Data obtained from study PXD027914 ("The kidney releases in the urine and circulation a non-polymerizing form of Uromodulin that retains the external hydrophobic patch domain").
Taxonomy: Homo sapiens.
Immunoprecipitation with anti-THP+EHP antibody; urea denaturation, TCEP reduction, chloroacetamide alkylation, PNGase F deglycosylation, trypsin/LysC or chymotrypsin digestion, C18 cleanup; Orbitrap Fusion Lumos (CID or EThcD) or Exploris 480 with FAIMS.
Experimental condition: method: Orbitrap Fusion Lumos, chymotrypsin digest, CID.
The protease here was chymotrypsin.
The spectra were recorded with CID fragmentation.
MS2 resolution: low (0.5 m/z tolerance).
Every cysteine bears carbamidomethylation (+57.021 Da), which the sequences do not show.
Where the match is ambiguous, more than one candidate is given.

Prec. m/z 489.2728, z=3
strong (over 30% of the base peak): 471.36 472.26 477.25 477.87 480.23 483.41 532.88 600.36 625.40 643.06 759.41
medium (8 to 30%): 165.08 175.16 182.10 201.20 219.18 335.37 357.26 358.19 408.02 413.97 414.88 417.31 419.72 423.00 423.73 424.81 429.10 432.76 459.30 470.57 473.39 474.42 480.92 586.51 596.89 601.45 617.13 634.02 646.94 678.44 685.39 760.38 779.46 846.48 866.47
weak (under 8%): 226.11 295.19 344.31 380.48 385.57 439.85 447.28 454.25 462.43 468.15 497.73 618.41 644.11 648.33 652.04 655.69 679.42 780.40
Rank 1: RTVDKSTGKPTLY
Posterior probability: 99%
Modified residues: none
Monoisotopic mass: 1464.7936 Da
Intensity explained: 35%
Bonds covered: 7 of 12
Taxon: Homo sapiens
Stretches of unproven order: R1-V3, G8-T11
Annotated peaks: [(182.10, "y1"), (295.19, "y2"), (335.37, "b6-H2O^2+"), (344.31, "b6^2+"), (357.26, "b3"), (454.25, "b4-H2O"), (472.26, "b4"), (473.39, "b4 isotope"), (483.41, "parent-H2O^3+"), (497.73, "y9^2+"), (586.51, "b11^2+"), (600.36, "b5"), (601.45, "b5 isotope"), (634.02, "b12-H2O^2+"), (643.06, "b12^2+"), (678.44, "y6"), (679.42, "y6 isotope"), (779.46, "y7"), (780.40, "y7 isotope"), (866.47, "y8")]